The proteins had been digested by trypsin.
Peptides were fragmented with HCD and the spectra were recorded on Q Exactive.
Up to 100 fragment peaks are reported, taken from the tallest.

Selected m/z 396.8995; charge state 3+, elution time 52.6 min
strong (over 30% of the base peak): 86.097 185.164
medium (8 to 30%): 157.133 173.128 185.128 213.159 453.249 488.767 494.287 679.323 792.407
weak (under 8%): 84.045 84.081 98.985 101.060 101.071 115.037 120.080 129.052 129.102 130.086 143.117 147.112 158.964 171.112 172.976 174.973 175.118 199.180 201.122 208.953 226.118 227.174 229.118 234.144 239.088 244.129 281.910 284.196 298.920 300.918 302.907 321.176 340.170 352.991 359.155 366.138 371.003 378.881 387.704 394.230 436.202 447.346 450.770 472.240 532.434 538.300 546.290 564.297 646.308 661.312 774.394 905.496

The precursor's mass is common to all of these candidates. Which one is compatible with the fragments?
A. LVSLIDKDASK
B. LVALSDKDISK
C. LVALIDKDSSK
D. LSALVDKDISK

Option C, LVALIDKDSSK. Matched b and y ions by option: 5 for A, 9 for B, 13 for C and 4 for D.

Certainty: secure
Peak identities: 84.081 is Imm-K-NH3 | 86.097 is Imm-L/I | 129.102 is y1-H2O | 130.086 is y1-NH3 | 143.117 is internal VA-CO | 147.112 is y1 | 157.133 is internal AL-CO | 171.112 is internal VA | 185.128 is internal AL | 185.164 is a2 | 199.180 is internal LI-CO | 201.122 is internal ID-CO | 213.159 is b2 | 227.174 is internal LI | 229.118 is internal ID | 234.144 is y2 | 244.129 is internal DK | 284.196 is b3 | 321.176 is y3 | 359.155 is internal DKD | 387.704 is y7-H2O(2+) | 436.202 is y4 | 453.249 is y8(2+) | 472.240 is internal IDKD | 488.767 is y9(2+) | 538.300 is y10(2+) | 546.290 is y5-H2O | 564.297 is y5 | 661.312 is y6-H2O | 679.323 is y6 | 774.394 is y7-H2O | 792.407 is y7 | 905.496 is y8